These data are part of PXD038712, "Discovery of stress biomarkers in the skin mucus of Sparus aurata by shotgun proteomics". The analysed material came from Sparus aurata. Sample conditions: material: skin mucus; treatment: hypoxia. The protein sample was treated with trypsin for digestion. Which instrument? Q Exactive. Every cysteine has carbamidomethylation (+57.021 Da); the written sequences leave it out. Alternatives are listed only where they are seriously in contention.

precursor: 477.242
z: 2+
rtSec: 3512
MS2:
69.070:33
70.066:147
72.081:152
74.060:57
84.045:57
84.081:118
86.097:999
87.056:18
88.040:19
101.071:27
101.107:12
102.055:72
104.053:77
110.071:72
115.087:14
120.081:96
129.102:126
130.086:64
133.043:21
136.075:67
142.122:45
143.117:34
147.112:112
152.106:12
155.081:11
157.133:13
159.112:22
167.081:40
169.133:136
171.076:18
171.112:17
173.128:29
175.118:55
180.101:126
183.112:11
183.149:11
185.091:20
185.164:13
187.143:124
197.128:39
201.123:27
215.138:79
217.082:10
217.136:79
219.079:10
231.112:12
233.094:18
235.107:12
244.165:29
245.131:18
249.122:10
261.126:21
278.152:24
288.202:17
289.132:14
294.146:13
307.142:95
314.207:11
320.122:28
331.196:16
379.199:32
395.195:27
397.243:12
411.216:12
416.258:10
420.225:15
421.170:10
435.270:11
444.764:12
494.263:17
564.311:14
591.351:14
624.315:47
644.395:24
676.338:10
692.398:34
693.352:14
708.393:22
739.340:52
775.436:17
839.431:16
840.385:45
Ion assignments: 147.11 [y1 +K], 307.14 [y2 +C], 420.23 [y3 +L], 624.32 [y5 +FG], 739.34 [y6 +D], 840.39 [y7 +T], 215.14 [b2 +LT], 129.10 [y1-H2O], 130.09 [y1-NH3], 289.13 [y2-H2O], 197.13 [b2-H2O], 187.14 [a2], 143.12 [internal GL-CO], 171.11 [internal GL], 217.08 [internal TD], 320.12 [internal DFG], 421.17 [internal TDFG], 74.06 [immonium T], 84.08 [immonium K-NH3], 86.10 [immonium L/I], 88.04 [immonium D], 101.11 [immonium K], 120.08 [immonium F], 133.04 [immonium C(cam)]
Matches: {"LTDFGLCK": "70%", "ITDFGLCK": "30%"}
The sequence fits with Ile and with Leu.
Neutral mass: 952.469 Da